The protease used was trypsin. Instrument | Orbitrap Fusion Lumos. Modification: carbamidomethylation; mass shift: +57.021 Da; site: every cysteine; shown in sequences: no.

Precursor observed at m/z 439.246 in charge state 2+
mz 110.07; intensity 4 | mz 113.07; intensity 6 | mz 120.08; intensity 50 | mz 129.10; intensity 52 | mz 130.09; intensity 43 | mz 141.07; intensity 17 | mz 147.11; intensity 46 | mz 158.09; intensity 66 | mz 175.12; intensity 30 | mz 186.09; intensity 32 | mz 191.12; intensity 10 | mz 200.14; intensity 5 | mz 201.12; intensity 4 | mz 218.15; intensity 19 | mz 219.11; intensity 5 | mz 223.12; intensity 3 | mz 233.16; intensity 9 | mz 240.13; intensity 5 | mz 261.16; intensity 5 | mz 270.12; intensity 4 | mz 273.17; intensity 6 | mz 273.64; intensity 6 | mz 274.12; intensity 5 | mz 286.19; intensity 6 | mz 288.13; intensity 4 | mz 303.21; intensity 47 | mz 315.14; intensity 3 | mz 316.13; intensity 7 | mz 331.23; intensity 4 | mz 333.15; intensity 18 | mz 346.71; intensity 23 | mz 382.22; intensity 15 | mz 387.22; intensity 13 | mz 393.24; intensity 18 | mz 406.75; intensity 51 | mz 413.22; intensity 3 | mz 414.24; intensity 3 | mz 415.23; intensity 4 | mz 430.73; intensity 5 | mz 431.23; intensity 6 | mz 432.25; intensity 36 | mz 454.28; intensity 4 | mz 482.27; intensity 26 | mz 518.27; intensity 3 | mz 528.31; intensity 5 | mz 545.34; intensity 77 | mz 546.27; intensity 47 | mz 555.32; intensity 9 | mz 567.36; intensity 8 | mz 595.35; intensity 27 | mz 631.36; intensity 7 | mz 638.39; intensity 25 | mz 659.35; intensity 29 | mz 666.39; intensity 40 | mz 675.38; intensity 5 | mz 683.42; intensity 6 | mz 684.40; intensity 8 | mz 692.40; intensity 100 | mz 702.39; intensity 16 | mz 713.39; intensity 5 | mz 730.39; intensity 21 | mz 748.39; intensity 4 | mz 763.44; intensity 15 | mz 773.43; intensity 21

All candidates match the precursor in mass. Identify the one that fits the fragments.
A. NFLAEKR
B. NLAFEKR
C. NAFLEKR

Which one? C, NAFLEKR.

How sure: very high
Peak labels:
| m/z | ion |
|---|---|
| 175.12 | y(1) |
| 303.21 | y(2) |
| 432.25 | y(3) |
| 545.34 | y(4) |
| 273.17 | y(4)++ |
| 692.40 | y(5) |
| 346.71 | y(5)++ |
| 763.44 | y(6) |
| 382.22 | y(6)++ |
| 186.09 | b(2) |
| 333.15 | b(3) |
| 286.19 | y(2)-NH3 |
| 414.24 | y(3)-H2O |
| 415.23 | y(3)-NH3 |
| 528.31 | y(4)-NH3 |
| 675.38 | y(5)-NH3 |
| 315.14 | b(3)-H2O |
| 316.13 | b(3)-NH3 |
| 158.09 | a(2) |
| 430.73 | prec-NH3++ |
| 191.12 | AF-CO internal |
| 219.11 | AF internal |
| 233.16 | FL-CO internal |
| 261.16 | FL internal |
| 120.08 | immonium F |
Likely co-fragmented peptide: M(+15.99)RIELAK, charge 2, m/z 438.75; its peaks: y(1) 147.11, y(2) 218.15, y(3) 331.23, b(4) 546.27, b(5) 659.35, b(6) 730.39